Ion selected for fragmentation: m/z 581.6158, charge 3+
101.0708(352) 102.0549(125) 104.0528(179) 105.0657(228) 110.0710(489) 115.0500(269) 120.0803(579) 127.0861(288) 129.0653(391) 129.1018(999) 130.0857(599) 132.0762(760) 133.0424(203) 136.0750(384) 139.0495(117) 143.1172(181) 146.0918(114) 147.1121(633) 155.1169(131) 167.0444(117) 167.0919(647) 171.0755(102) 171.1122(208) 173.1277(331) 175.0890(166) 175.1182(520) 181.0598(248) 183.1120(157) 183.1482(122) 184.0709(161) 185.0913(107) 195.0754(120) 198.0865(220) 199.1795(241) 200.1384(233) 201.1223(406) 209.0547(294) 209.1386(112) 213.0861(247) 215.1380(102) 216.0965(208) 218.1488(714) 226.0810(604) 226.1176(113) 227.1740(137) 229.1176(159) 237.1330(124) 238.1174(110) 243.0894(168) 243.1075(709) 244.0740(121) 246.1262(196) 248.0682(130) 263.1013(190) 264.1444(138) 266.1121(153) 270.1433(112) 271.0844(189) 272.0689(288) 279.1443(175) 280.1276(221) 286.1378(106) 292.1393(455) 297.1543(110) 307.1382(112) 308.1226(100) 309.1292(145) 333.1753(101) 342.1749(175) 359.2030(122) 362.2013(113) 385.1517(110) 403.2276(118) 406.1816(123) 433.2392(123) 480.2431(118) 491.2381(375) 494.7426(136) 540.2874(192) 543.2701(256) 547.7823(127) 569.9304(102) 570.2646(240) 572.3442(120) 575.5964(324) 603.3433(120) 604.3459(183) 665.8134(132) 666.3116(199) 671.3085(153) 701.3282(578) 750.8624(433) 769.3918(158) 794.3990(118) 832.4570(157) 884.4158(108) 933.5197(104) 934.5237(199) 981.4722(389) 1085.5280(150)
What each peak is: 147.11 y1 +K, 218.15 y2 +A, 333.18 y3 +D, 167.09 y3++, 480.24 y4 +F, 794.40 y7 +NTV, 494.74 y8++ +H(cam), 1085.53 y9 +P, 543.27 y9++, 665.81 y11++ +MN, 701.33 y12++ +A, 750.86 y13++ +V, 243.11 b2 +NQ, 342.17 b3 +V, 129.10 y1-H2O, 130.09 y1-NH3, 200.14 y2-H2O, 201.12 y2-NH3, 226.08 b2-NH3, 406.18 NPH(cam) internal, 101.07 imm Q, 104.05 imm M, 110.07 imm H, 120.08 imm F, 666.31 y11++ isotope
Ranked matches:
1. NQVAMNPH(cam)NTVFDAK | 90%
PTMs: carbamidomethylation on H8
Formula: C74H115N23O24S
Monoisotopic mass: 1741.8206 Da
Intensity explained: 40%
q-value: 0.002
Source protein: BMA-HSP-1 (bma-hsp-1, A0A0I9N5E9)
Location: 56-70
Protein's organism: Brugia malayi
Observed mass: 1741.826 Da
Order not fixed by the main ion series: N1-Q2, M5-N6, N9-V11

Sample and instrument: This one is from Brugia malayi. Sample conditions: material: microfilariae; time: microfilariae; treatment: PNGase F deglycosylation in 18O water; extract: total tryptic peptides (no enrichment). Enzyme: trypsin. Mass spectrometer Q Exactive, fragmentation HCD.